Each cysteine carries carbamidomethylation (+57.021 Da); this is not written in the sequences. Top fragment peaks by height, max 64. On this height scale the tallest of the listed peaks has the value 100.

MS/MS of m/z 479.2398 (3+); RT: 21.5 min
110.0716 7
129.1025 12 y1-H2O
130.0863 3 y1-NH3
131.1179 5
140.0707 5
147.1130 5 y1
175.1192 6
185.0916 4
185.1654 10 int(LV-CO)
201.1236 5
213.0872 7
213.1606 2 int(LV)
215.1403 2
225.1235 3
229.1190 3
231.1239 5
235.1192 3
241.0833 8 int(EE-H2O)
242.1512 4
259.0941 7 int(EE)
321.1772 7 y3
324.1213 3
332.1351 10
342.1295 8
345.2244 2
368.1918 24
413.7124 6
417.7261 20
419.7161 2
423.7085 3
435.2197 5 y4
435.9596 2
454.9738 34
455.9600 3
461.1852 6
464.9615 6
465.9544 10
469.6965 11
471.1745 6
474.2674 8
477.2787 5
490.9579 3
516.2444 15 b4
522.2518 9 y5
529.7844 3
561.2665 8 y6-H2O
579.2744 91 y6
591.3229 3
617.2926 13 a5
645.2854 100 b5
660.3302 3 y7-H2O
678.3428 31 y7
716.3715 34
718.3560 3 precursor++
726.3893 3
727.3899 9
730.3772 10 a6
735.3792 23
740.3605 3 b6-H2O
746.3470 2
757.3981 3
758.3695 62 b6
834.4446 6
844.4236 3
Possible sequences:
* RETEELVGSNSSK: 99%
Modified residues: none
Molecular formula: C57H98N18O25
Theoretical neutral mass: 1434.6951 Da
Explained intensity: 56%
Source protein: Serine/threonine-protein phosphatase 4 regulatory subunit 2 (PPP4R2, Q9NY27)
Protein positions: 378-390
Precursor neutral mass: 1434.698 Da
Residues whose order the peaks leave open: R1-E4

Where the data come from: Sample origin: Homo sapiens. Ions fragmented via HCD.